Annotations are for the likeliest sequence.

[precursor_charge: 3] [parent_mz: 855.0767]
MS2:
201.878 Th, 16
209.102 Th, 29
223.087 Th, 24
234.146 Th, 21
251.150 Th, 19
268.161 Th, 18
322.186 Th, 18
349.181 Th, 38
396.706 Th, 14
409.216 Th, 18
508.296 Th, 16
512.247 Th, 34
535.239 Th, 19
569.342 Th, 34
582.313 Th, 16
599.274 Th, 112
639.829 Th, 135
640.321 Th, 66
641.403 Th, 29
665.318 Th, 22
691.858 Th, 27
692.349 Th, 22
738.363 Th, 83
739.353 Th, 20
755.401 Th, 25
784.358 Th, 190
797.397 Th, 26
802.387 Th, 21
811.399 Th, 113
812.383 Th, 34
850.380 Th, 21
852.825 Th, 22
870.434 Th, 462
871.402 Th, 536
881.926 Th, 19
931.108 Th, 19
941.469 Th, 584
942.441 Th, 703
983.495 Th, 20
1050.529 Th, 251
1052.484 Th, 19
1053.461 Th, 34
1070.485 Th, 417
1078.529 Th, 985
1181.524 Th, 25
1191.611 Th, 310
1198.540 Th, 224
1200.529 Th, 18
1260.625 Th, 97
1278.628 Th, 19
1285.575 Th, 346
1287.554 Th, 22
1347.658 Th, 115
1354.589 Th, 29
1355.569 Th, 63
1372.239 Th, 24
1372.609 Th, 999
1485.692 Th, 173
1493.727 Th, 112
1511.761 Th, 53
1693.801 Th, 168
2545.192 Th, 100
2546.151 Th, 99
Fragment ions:
| m/z | ion |
|---|---|
| 1372.609 | y_13 |
| 1078.529 | b_9 |
| 942.441 | y_9 |
| 941.469 | b_8 |
| 871.402 | y_8 |
| 870.434 | b_7 |
| 1070.485 | y_10 |
| 1285.575 | y_12 |
| 1191.611 | b_10 |
| 1050.529 | a_9 |
| 1198.540 | y_11 |
| 784.358 | y_7 |
| 1485.692 | y_14 |
| 1693.801 | y_16 |
| 639.829 | b_11++ |
| 1347.658 | b_12-H2O |
| 811.399 | b_14++ |
| 599.274 | y_5 |
| 1493.727 | b_13 |
| 1260.625 | b_11-H2O |
| 738.363 | b_13-H2O++ |
| 1355.569 | y_13-NH3 |
| 349.181 | y_3 |
| 1053.461 | y_10-NH3 |
| 569.342 | b_4 |
| 512.247 | y_4 |
| 1354.589 | y_13-H2O |
| 209.102 | internal-AH |
| 755.401 | b_6 |
| 1181.524 | y_11-NH3 |
| 802.387 | b_14-H2O++ |
| 1052.484 | y_10-H2O |
| 881.926 | b_16-NH3++ |
| 1278.628 | b_11 |
| 251.150 | internal-HL |
| 322.186 | internal-AHL |
Candidate sequences: {"[Carbamidomethyl]-RLLEGEDAHLSSQQASGQSYSSR": "35%", "RLLE[Carbamidomethyl]GEDAHLSSQQASGQSYSSR": "15%", "RLLEGE[Carbamidomethyl]DAHLSSQQASGQSYSSR": "10%"}
The site of the modification is ambiguous.

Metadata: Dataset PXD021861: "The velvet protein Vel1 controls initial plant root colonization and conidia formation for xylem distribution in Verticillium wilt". Sample: Verticillium dahliae JR2. The digestion used trypsin. MS instrument: Q Exactive HF. Charge deconvolution was applied to those fragments whose charge was readable.